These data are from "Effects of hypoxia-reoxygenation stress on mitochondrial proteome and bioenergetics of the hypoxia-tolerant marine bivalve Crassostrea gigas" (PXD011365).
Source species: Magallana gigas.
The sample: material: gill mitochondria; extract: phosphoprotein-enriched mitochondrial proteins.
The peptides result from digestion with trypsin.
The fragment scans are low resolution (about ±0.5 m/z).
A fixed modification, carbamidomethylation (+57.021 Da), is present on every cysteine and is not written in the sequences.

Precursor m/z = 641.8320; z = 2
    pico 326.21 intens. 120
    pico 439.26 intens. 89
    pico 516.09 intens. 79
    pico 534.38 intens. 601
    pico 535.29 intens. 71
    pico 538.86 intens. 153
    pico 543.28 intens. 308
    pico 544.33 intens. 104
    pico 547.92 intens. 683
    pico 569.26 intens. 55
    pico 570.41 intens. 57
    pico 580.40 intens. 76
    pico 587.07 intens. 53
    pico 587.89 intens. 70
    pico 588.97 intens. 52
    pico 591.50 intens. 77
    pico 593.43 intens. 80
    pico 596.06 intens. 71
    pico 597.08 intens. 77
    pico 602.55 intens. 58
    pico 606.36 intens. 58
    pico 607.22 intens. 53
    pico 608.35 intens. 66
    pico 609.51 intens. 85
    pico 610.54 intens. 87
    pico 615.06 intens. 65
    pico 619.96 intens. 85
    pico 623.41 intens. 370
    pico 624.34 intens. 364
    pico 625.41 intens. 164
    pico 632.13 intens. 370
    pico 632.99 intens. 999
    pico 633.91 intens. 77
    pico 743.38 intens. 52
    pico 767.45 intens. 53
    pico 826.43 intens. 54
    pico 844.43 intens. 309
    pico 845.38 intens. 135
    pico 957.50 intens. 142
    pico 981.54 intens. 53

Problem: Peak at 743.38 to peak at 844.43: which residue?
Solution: They sit 101.05 apart, and that matches threonine (T) (residue mass 101.05).

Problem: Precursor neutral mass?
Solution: First m/z − 1.00728, then × 2: 1281.649 Da.

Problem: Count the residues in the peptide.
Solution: It contains 11 residues.

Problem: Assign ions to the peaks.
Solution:
  743.38 y6
  844.43 y7 +T
  957.50 y8 +I
  547.92 y9(2+) +H
  591.50 y10(2+) +S
  326.21 b3 +TSH
  439.26 b4 +I
  767.45 b7 +TNL
  826.43 y7-H2O
  538.86 y9-H2O(2+)
  632.99 p-H2O(2+)
  845.38 y7 M+1

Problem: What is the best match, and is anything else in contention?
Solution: TSHITNLMHTK
Estimated probability: 99%

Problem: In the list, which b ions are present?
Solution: b3, b4 and b7.

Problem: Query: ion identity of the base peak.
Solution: The peak at m/z 632.99 belongs to p-H2O(2+), i.e. the whole peptide after loss of water.

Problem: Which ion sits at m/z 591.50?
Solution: For m/z 591.50, the assignment is y10(2+): the last 10 residues (SHITNLMHTK), charge 2+.